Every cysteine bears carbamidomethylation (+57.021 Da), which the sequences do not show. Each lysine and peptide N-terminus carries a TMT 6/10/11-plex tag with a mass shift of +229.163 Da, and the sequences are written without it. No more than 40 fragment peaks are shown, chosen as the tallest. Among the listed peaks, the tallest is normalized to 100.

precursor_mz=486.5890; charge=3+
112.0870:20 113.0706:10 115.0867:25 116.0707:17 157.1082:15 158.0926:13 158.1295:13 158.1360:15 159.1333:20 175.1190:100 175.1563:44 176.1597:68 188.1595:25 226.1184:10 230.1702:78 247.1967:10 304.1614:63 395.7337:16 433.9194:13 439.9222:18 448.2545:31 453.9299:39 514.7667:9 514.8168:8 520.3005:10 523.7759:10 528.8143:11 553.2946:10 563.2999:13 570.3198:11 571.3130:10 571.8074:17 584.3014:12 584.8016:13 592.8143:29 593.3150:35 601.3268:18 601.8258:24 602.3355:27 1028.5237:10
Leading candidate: S[Phospho]RDKEER (0.98)
Molecular formula: C51[13C]8H103N16[15N]2O22P
Source protein: U1 small nuclear ribonucleoprotein 70 kDa (SNRNP70, P08621)
Location: 268-274
Neutral mass: 1456.745 Da
Order taken from the database: S1-D3, K4-E5
Fragment ions: imm R-NH3 112.09 | y1-H2O 157.11 | y1-NH3 158.09 | y1 175.12 | cleaved tag 230.17 | y2 304.16 | y4 2+ 395.73 | parent-H3PO4 3+ 453.93 | b5-H3PO4 2+ 528.81 | b3-H3PO4 570.32 | internal DKE 602.34

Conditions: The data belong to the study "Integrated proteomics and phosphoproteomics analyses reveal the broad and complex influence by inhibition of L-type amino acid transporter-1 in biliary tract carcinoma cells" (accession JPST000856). Sample origin: Homo sapiens. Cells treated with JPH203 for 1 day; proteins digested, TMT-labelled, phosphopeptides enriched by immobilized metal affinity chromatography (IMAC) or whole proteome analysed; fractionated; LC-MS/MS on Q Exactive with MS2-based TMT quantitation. Conditions of this sample: strain: KKU-100; material: biliary tract cancer cells; extract: IMAC phosphopeptide enrichment. The protein sample was treated with trypsin for digestion. Analysis was carried out on Q Exactive.